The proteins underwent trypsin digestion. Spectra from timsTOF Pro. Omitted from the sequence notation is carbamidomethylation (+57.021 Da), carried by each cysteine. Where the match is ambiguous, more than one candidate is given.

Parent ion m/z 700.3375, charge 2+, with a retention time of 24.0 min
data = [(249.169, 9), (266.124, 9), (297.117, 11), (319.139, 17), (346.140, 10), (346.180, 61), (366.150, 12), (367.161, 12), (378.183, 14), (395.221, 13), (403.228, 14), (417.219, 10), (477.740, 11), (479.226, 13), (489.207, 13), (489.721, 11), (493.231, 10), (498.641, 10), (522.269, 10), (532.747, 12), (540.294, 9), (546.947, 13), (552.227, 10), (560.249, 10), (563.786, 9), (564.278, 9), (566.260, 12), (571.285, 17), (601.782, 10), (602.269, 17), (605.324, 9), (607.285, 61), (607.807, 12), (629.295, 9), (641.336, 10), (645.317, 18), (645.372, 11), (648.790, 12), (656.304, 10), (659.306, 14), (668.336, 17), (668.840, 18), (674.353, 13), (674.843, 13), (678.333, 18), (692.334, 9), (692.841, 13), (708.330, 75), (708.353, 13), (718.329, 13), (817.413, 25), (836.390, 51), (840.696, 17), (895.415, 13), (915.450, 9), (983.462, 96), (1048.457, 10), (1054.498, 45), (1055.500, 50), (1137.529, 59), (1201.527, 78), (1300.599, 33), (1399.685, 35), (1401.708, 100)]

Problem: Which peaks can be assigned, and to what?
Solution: 378.183 y3, 479.226 y4, 607.285 y5, 708.330 y6, 836.390 y7, 983.462 y8, 1054.498 y9, 1201.527 y10, 1300.599 y11, 346.180 b3, 417.219 b4, 564.278 b5, 692.334 b6, 1137.529 y10-64, 668.336 prec-64^2, 366.150 M(ox)AF internal, 668.840 prec-64^2 13C, 1055.500 y9 13C

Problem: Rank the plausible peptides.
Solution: VVM(ox)AFQTQTACK [almost certain, 99%]

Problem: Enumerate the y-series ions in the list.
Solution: y3, y4, y5, y6, y7, y8, y9, y10 and y11.

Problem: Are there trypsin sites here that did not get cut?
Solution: None present.

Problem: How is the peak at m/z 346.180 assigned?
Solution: Ion: b3. m/z: 346.180. Corresponds to the first 3 residues (VVM), charge 1+.

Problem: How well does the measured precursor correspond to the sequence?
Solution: m/z calculated: 700.3391. Resulting error: -2.2 ppm.